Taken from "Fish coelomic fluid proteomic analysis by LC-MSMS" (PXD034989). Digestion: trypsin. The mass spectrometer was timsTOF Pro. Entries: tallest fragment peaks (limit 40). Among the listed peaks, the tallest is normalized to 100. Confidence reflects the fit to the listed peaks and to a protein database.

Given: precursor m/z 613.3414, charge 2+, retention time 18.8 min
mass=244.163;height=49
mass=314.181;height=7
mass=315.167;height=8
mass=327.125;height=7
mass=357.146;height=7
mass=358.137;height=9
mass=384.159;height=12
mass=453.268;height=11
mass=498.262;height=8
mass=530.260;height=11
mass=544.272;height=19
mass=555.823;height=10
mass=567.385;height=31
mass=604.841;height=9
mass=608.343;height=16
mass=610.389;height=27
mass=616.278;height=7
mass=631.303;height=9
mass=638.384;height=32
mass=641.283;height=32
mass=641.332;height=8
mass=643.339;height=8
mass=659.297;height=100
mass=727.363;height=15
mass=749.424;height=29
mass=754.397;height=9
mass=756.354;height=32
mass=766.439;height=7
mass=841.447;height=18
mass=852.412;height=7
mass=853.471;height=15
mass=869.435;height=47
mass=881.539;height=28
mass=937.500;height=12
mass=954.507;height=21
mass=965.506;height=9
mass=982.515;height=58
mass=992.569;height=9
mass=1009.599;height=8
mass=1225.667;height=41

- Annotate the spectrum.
  244.16  y(2)
567.39  y(5)
881.54  y(8)
1009.60  y(9)
555.82  y(10)^2+
530.26  b(5)
659.30  b(6)
756.35  b(7)
869.44  b(8)
982.52  b(9)
992.57  y(9)-NH3
327.13  b(3)-H2O
641.28  b(6)-H2O
852.41  b(8)-NH3
965.51  b(9)-NH3
631.30  a(6)
1225.67  prec
314.18  int QGK
315.17  int GKE
453.27  int EPII

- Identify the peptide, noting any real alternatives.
  DTQGKEPIIPK (very high)

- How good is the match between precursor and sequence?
  Using the theoretical m/z of 613.3430, one obtains an error of -2.6 ppm.

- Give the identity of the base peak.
  m/z 659.297: b(6), the first 6 residues (DTQGKE), charge 1+.

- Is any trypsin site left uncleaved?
  Missed cleavages: 1; C-terminal to K5.